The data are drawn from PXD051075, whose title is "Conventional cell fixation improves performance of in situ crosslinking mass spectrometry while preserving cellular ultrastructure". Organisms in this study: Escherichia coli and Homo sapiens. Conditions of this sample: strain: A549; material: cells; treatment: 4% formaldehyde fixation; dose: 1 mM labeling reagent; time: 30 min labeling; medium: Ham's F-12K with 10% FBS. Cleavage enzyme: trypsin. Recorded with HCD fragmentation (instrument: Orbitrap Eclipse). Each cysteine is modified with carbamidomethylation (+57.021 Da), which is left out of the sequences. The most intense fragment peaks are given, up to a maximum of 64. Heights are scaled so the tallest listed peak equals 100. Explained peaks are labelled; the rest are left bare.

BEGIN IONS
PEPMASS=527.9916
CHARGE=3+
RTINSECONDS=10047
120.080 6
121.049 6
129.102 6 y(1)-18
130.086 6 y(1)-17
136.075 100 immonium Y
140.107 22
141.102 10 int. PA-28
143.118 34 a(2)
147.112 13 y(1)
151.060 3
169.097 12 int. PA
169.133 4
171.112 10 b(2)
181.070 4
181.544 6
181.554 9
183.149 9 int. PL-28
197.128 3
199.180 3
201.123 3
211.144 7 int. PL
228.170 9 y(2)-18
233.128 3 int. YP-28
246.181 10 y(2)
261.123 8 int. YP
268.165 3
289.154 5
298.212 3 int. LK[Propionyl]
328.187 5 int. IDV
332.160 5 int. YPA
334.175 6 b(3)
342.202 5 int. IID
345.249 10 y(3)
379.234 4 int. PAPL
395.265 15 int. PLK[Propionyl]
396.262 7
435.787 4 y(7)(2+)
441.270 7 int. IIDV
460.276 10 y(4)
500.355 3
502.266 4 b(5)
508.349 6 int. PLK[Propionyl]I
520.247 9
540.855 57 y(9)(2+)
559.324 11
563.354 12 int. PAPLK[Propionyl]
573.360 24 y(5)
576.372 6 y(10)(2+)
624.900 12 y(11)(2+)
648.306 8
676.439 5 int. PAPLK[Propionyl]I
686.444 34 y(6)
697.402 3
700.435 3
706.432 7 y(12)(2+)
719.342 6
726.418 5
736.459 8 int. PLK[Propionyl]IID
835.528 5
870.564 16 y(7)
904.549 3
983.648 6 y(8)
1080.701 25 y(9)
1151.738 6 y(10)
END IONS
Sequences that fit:
  GLYPAPLK[Propionyl]IIDVVK (prob. 0.90)
Precursor mass error: -0.8 ppm; Backbone bonds with an ion: 12 of 13; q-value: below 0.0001; Protein match: Trifunctional enzyme subunit alpha, mitochondrial (HADHA, P40939); Neutral mass: 1580.953 Da